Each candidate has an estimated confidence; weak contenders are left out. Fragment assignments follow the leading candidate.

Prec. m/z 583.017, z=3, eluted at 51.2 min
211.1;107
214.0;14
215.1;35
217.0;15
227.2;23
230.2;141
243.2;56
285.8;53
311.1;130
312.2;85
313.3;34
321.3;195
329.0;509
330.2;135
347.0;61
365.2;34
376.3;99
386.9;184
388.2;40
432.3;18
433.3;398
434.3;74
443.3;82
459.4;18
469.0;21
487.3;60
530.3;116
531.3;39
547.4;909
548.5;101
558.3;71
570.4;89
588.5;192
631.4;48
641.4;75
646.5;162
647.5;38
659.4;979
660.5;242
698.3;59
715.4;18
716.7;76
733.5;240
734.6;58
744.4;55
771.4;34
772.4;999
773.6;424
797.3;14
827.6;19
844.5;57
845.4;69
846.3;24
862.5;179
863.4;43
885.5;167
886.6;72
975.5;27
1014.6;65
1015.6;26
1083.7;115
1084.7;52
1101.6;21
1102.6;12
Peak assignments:
ion	m/z
y1 +K(tmt)	376.3
y2 +G	433.3
y3 +N	547.4
y4 +V	646.5
y5 +S	733.5
y6 +E	862.5
y7 +I	975.5
b2 +(tmt)-AS	388.2
b3 +V	487.3
b5 +TA	659.4
b6 +L	772.4
b6^2	386.9
b7 +I	885.5
b7^2	443.3
b8 +E	1014.6
b9 +S	1101.6
y3-NH3	530.3
y6-H2O	844.5
b4-H2O	570.4
b5-H2O	641.4
b9-H2O	1083.7
a3	459.4
y3-NH3 iso1	531.3
y3 iso1	548.5
y4 iso1	647.5
b5 iso1	660.5
y5 iso1	734.6
b6 iso1	773.6
y6 iso1	863.4
b7 iso1	886.6
b8 iso1	1015.6
b9-H2O iso1	1084.7
b9 iso1	1102.6
Peptide: (tmt)-ASVTALIESVNGK(tmt)
P(correct): 99%
Matched intensity: 72%; Bond coverage: 10 of 12; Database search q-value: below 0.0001; Measured neutral mass: 1746.029 Da

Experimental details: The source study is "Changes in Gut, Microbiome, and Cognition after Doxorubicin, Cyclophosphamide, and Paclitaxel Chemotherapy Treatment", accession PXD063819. In terms of species, the sample is from Mus musculus. Mice were treated with chemotherapy (doxorubicin, cyclophosphamide and paclitaxel) to relate intestinal inflammation, gut microbiome changes and cognitive changes. Proteins were quantified in one TMT multiplex combining treated and control samples, split into basic-pH super-fractions. The peptides come from proteins digested with trypsin. The data come from Orbitrap Eclipse. MS2 resolution: low (0.5 m/z tolerance).